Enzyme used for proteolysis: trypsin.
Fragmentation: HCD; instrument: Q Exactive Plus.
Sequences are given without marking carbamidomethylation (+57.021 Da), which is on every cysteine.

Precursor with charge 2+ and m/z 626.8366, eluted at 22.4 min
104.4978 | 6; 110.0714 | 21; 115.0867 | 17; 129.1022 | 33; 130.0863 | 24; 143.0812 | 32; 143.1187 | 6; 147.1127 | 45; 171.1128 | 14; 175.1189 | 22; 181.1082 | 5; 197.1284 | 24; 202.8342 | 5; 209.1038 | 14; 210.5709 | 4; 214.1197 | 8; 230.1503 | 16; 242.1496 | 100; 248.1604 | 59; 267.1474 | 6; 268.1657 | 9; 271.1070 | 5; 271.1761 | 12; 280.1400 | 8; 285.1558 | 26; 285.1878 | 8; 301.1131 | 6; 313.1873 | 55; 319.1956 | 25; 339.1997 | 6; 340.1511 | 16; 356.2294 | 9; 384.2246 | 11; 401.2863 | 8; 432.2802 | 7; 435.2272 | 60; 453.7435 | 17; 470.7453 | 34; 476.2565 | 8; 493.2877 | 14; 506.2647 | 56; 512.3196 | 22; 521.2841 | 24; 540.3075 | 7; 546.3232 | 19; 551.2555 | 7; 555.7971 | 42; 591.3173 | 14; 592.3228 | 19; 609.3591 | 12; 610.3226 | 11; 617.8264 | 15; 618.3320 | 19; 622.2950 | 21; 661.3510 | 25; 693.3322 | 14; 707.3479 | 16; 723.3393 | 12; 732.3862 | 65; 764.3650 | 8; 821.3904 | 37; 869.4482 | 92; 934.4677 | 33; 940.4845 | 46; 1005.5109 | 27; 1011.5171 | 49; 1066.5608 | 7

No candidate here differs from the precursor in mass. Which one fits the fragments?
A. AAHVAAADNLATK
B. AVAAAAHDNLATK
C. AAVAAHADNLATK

C; AAVAAHADNLATK.

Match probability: 0.99
Peak assignments: 110.0714 is immonium H, 115.0867 is a2, 129.1022 is y1-H2O, 130.0863 is y1-NH3, 143.0812 is b2, 143.1187 is int. AV-CO, 147.1127 is y1, 171.1128 is int. AV, 181.1082 is int. AH-CO, 209.1038 is int. AH, 230.1503 is y2-H2O, 242.1496 is b3, 248.1604 is y2, 280.1400 is int. AAH, 301.1131 is int. ADN, 313.1873 is b4, 319.1956 is y3, 356.2294 is a5, 384.2246 is b5, 432.2802 is y4, 435.2272 is y8++, 470.7453 is y9++, 493.2877 is a6, 506.2647 is y10++, 521.2841 is b6, 546.3232 is y5, 555.7971 is y11++, 591.3173 is y12++, 592.3228 is b7, 617.8264 is precursor-H2O++, 618.3320 is precursor-H2O++ M+1, 661.3510 is y6, 707.3479 is b8, 732.3862 is y7, 821.3904 is b9, 869.4482 is y8, 934.4677 is b10, 940.4845 is y9, 1005.5109 is b11, 1011.5171 is y10